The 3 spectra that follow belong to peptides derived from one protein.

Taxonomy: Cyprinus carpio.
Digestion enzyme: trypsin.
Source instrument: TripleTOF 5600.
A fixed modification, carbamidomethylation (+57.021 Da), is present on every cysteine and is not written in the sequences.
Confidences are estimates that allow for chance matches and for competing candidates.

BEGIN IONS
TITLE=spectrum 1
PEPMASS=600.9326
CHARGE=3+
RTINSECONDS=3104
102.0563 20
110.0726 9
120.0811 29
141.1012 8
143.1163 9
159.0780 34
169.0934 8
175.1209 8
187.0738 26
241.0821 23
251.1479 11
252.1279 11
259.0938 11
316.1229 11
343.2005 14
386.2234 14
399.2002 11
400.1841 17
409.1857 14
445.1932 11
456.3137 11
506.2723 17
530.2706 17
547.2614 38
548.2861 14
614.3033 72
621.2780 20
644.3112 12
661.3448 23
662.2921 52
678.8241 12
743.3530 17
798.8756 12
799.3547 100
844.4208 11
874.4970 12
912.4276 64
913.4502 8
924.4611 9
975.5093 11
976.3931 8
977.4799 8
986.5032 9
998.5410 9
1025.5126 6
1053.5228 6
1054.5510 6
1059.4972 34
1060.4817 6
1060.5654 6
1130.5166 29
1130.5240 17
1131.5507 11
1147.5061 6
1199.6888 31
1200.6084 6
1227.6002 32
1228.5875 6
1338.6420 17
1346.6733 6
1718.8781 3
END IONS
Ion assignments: 799.3547 y6 | 614.3033 y10++ | 912.4276 y7 | 662.2921 y5 | 547.2614 y4 | 1059.4972 y8 | 159.0780 a2 | 1227.6002 y10 | 120.0811 immonium F | 187.0738 b2 | 241.0821 int(EE-H2O) | 102.0563 immonium E | 400.1841 y6++ | 1130.5240 y9 | 1338.6420 y11-H2O | 743.3530 y12++ | 798.8756 y13-H2O++ | 678.8241 y11++ | 259.0938 int(EE) | 110.0726 immonium H | 175.1209 y1
Best candidate: DAEEEPAFLHDGWER
Estimated confidence: confident, 99%

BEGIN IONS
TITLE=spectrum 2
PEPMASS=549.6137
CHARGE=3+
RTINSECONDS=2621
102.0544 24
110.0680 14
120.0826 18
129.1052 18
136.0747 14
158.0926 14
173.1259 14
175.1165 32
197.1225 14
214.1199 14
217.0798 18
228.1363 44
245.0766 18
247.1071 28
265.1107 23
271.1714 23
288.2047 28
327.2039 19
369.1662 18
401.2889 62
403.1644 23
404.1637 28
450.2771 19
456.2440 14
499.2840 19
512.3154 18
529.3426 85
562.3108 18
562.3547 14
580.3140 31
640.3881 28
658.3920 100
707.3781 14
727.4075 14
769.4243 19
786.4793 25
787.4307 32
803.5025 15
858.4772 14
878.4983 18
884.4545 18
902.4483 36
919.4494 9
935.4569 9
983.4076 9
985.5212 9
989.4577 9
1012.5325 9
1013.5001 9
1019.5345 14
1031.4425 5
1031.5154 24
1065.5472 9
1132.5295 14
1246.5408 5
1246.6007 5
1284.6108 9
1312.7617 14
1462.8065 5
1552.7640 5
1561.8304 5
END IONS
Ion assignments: 658.3920 y5 | 529.3426 y4 | 401.2889 y3 | 228.1363 b2 | 902.4483 y7 | 787.4307 y6 | 175.1165 y1 | 288.2047 y2 | 640.3881 y5-H2O | 102.0544 immonium E | 1031.5154 y8 | 271.1714 y2-NH3 | 327.2039 b3 | 769.4243 y6-H2O | 884.4545 y7-H2O | 245.0766 int(ED) | 512.3154 y4-NH3 | 214.1199 int(NV) | 158.0926 y1-NH3 | 1132.5295 y9 | 1013.5001 y8-H2O | 989.4577 b9 | 1246.5408 b11
Best candidate: LNVSTTEDEEQILR
Estimated confidence: confident, 99%

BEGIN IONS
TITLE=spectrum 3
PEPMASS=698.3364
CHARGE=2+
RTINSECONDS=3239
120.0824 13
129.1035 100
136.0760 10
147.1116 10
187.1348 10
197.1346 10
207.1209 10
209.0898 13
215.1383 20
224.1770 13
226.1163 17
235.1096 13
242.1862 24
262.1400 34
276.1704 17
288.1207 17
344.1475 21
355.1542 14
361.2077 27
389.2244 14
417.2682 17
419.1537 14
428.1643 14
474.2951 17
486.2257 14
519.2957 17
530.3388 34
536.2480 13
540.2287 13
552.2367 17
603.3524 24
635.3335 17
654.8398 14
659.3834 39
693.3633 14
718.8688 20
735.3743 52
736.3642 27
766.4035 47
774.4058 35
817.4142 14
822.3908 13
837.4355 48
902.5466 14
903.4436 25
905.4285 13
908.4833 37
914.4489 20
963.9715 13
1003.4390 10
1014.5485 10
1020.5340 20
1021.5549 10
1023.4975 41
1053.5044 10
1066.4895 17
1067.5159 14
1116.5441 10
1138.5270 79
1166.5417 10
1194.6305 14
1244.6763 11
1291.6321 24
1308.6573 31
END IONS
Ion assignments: 129.1035 y1-H2O | 1138.5270 y10 | 837.4355 y7 | 766.4035 y6 | 1023.4975 y9 | 908.4833 y8 | 262.1400 y2 | 1308.6573 y12 | 361.2077 y3 | 344.1475 int(LDD) | 474.2951 y4 | 355.1542 b4-H2O | 136.0760 immonium Y | 147.1116 y1
Best candidate: SGLDDAAYELVDK
Estimated confidence: confident, 99%

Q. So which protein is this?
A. Uncharacterized protein LOC109053368 (LOC109053368, A0A9Q9V020).

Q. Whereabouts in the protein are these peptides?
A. LNVSTTEDEEQILR (10-23), SGLDDAAYELVDK (69-81), DAEEEPAFLHDGWER (115-129).

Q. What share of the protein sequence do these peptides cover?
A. They cover 14% of the protein, 42 of its 296 residues.